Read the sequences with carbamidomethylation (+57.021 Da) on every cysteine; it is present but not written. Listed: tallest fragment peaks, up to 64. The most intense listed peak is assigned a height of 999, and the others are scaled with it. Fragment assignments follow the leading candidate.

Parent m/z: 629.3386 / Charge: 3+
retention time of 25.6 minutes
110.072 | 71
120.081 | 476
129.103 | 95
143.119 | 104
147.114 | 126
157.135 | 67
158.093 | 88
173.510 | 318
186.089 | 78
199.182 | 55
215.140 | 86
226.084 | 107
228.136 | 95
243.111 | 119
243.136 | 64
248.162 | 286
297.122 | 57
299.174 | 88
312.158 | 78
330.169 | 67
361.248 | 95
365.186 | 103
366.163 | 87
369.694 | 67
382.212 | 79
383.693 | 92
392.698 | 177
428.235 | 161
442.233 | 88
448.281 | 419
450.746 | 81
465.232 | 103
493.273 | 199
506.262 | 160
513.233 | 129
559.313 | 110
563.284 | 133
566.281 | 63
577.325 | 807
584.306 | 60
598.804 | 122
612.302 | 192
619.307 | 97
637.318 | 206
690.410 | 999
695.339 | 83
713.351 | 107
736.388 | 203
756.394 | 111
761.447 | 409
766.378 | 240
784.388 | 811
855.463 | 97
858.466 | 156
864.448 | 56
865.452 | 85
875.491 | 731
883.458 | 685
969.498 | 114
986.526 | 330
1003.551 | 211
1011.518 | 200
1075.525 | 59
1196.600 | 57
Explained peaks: 147.114 (y1 +K), 248.162 (y2 +T), 361.248 (y3 +I), 448.281 (y4 +S), 577.325 (y5 +E), 690.410 (y6 +I), 761.447 (y7 +A), 875.491 (y8 +N), 1003.551 (y9 +Q), 513.233 (b4), 612.302 (b5 +V), 713.351 (b6 +T), 784.388 (b7 +A), 392.698 (b7++), 883.458 (b8 +V), 442.233 (b8++), 1011.518 (b9 +Q), 506.262 (b9++), 563.284 (b10++ +N), 1196.600 (b11 +A), 598.804 (b11++), 129.103 (y1-H2O), 559.313 (y5-H2O), 858.466 (y8-NH3), 986.526 (y9-NH3), 493.273 (y9-H2O++), 695.339 (b6-H2O), 766.378 (b7-H2O), 383.693 (b7-H2O++), 865.452 (b8-H2O), 584.306 (a5), 756.394 (a7), 855.463 (a8), 158.093 (NA-CO internal), 186.089 (NA internal), 215.140 (IT internal), 228.136 (VQ internal), 243.111 (QN internal), 243.136 (IE internal), 299.174 (AVQ internal), 312.158 (IES-H2O internal), 330.169 (IES internal), 366.163 (PMH internal), 465.232 (PMHV internal), 566.281 (PMHVT internal), 637.318 (PMHVTA internal), 110.072 (imm(H)), 120.081 (imm(F))
Best hit: FPMHVTAVQNAIESITK
Certainty: near certain
Molecular formula: C84H136N22O25S
Theoretical neutral mass: 1884.9768 Da
Share of listed intensity explained: 86%
Bonds covered: 13 of 16
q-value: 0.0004
Protein match: Cysteine--tRNA ligase (YNL247W, P53852)
Location: 183-199
Taxon: Saccharomyces cerevisiae
Precursor neutral mass: 1884.994 Da
Stretches of unproven order: F1-H4

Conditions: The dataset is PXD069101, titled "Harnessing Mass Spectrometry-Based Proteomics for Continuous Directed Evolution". This sample is of Saccharomyces cerevisiae origin. Sample details: method: nano C18 LC, Orbitrap Fusion DDA, label-free. Cleavage enzyme: trypsin. Frag. method: HCD.